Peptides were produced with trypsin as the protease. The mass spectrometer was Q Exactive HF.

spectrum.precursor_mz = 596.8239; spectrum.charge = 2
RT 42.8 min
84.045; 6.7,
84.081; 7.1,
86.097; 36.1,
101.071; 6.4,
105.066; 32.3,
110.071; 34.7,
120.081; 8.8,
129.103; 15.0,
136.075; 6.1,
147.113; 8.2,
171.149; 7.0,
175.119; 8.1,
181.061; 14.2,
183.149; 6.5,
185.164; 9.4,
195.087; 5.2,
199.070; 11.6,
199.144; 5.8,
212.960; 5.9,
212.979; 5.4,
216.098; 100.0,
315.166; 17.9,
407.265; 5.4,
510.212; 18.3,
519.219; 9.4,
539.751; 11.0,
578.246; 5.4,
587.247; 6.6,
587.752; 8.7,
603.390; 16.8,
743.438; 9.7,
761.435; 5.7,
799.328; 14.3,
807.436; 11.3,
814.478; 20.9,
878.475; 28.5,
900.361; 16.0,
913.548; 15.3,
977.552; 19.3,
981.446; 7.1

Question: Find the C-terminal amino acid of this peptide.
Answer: Lysine [K].

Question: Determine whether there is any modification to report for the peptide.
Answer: Yes. The peptide carries the following: oxidation on M6.

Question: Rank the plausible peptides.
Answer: SQVAGM[+15.9949]PVFLK, confident

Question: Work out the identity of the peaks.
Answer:
84.045,imm(Q-NH3)
84.081,imm(K-NH3)
86.097,imm(L/I)
101.071,imm(Q)
120.081,imm(F)
129.103,y1-H2O
147.113,y1
199.070,b2-NH3
216.098,b2
315.166,b3
407.265,y3
603.390,y5
807.436,y7
814.478,y8-CH4SO
878.475,y8
913.548,y9-CH4SO
977.552,y9

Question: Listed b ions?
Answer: b2 and b3.

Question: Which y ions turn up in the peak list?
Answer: y1, y3, y5, y7, y8 and y9.

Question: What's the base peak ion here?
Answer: It is b2 at m/z 216.098: the first 2 residues (SQ), charge 1+.